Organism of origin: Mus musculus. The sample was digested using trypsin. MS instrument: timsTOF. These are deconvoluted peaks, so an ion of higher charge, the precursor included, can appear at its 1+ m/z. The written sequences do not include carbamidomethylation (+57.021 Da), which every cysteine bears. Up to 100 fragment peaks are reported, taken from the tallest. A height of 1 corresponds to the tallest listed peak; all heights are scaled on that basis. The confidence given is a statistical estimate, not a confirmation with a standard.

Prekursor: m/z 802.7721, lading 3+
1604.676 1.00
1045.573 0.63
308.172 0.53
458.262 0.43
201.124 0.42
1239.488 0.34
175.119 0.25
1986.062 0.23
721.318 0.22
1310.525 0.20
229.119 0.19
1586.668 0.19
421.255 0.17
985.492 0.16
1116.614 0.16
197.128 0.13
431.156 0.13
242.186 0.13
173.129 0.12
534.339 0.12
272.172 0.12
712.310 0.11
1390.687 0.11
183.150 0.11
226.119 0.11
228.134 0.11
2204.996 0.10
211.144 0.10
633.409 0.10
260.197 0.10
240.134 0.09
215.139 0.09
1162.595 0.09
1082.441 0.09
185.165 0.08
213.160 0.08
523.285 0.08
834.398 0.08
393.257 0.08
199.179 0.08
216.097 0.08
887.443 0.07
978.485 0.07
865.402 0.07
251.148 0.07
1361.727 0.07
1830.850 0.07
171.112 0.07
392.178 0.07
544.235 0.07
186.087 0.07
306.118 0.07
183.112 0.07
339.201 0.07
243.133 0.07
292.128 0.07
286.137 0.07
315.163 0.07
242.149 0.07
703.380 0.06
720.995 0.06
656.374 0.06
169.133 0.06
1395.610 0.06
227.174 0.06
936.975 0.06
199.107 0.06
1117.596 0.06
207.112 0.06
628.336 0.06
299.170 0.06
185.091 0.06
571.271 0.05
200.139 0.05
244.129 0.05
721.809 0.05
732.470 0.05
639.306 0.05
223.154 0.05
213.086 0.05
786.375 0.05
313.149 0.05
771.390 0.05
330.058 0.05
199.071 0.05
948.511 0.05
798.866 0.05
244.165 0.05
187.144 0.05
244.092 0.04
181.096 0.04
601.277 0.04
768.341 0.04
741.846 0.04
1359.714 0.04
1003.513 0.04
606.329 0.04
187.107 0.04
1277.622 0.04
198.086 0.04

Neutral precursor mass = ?
Mass (neutral) 2405.294 Da, computed as (m/z − 1.00728) × 3.

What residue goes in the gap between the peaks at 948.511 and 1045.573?
Here the gap is 97.062, a match for proline (P) with its residue mass of 97.053.

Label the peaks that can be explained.
y2 +LK = 260.197, y3^2 +I = 187.144, y8 = 948.511, y9 +P = 1045.573, y9^2 = 523.285, y10 +A = 1116.614, y12 +DK = 1359.714, y16^2 = 887.443, y17^2 +V = 936.975, y18 +L = 1986.062, b2 +LG = 171.112, b3 +H = 308.172, b4 +I = 421.255, b5 +L = 534.339, b6 +V = 633.409, b7 +V = 732.470, b11 = 1162.595, b13 +KA = 1361.727, y2-H2O = 242.186, y14-H2O^2 = 771.390, a4 = 393.257, PTN internal = 313.149, ADK internal = 315.163

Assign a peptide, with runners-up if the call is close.
LGHILVVDEADKAPTNVTCILK (confidence 99%)

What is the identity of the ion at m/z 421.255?
At m/z 421.255 the ion is b4, which denotes the first 4 residues (LGHI), charge 1+.